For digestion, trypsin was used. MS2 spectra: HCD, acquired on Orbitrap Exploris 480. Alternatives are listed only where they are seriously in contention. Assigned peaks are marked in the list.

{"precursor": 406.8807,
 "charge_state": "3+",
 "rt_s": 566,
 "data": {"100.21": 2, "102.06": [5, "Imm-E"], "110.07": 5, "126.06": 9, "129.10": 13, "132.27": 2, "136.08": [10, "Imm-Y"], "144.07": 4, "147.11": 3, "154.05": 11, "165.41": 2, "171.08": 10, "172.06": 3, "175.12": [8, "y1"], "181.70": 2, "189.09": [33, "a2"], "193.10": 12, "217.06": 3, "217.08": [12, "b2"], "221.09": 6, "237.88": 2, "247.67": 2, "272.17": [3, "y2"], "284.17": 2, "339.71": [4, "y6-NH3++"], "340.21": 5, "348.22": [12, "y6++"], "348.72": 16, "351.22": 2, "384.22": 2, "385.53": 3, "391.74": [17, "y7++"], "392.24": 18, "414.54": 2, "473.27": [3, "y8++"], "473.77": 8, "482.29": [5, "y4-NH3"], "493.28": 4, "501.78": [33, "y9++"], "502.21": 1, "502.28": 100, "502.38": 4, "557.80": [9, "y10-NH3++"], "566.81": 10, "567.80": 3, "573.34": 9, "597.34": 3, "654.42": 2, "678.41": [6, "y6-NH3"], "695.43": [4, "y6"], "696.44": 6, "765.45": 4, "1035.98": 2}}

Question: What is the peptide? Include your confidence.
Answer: {"SEGYSPVARPR": 0.99}

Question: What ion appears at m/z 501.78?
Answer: The m/z 501.78 peak is y9++, meaning the last 9 residues (GYSPVARPR), charge 2+.

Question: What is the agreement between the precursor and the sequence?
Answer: The error is +4.1 ppm relative to the theoretical m/z of 406.8790.